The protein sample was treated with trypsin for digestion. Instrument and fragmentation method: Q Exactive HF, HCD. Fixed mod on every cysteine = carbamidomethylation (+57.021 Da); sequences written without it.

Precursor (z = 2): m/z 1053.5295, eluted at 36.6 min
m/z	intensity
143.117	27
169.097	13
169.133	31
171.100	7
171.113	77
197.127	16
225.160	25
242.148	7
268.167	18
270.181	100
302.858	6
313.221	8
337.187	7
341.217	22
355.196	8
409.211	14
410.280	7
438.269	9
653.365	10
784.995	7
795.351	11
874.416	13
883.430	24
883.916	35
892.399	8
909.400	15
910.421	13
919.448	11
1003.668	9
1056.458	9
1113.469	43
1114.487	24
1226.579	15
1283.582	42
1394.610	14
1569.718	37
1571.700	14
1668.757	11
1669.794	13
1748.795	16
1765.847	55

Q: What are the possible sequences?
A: AVVAPVGTQGLGFNEQEFDK
Estimated probability: 99%

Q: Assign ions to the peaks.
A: 409.211 (y3), 795.351 (y6), 909.400 (y7), 1056.458 (y8), 1113.469 (y9), 1226.579 (y10), 1283.582 (y11), 1569.718 (y14), 1668.757 (y15), 1765.847 (y16), 883.430 (y16^2), 171.113 (b2), 270.181 (b3), 341.217 (b4), 438.269 (b5), 1394.610 (y12-NH3), 1748.795 (y16-NH3), 874.416 (y16-H2O^2), 910.421 (y17-NH3^2), 143.117 (a2), 313.221 (a4), 169.097 (internal AP), 169.133 (internal PV-CO), 197.127 (internal PV), 268.167 (internal VAP), 355.196 (internal PVGT)

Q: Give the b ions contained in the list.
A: b2, b3, b4 and b5.

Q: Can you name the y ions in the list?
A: y3, y6, y7, y8, y9, y10, y11, y14, y15 and y16.